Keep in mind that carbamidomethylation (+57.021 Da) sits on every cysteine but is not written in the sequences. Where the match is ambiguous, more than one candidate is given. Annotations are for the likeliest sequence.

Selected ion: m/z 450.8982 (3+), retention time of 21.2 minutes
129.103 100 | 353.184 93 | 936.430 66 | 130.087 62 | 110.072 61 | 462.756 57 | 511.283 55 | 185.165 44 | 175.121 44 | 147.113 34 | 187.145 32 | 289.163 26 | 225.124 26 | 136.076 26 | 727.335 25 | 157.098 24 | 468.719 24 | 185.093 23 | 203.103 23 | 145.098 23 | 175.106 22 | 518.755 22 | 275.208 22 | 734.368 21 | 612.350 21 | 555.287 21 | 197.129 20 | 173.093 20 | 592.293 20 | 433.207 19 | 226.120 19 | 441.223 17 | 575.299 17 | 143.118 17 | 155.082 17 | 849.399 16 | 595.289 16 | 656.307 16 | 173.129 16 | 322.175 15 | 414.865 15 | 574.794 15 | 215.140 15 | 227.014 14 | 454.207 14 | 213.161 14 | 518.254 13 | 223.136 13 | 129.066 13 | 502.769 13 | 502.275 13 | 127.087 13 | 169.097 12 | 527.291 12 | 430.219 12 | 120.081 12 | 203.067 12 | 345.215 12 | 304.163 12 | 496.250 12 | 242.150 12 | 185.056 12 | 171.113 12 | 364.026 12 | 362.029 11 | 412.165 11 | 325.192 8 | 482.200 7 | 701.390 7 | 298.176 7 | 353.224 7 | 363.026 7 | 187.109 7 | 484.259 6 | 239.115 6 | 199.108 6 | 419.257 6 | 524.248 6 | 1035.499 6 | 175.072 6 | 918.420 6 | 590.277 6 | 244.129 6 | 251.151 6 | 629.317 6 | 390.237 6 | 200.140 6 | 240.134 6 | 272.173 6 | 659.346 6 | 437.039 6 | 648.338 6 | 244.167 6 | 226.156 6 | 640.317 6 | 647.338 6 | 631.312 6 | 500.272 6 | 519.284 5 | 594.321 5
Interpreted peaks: y1 147.113 | y2 275.208 | y3 390.237 | y4 519.284 | y5 647.338 | y6 734.368 | y7 849.399 | y8 936.430 | y8(2+) 468.719 | y9 1035.499 | y9(2+) 518.254 | y10(2+) 574.794 | b2 203.103 | y1-18 129.103 | y1-17 130.087 | y3-17(2+) 187.109 | y8-18 918.420 | b2-18 185.093 | b3-18 298.176 | a2 175.106 | y10(2+) 13C 575.299
Top candidate: TTLVSDSQEDKK
Probability correct: 0.99
Modified residues: none | Elemental formula: C55H95N15O24 | Calculated mass: 1349.6674 Da | Precursor mass error: +3.9 ppm | Explained intensity: 28% | Bond coverage: 10 of 11 | Neutral mass: 1349.673 Da

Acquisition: In terms of species, the sample is from Homo sapiens. Note that fragmentation was by HCD.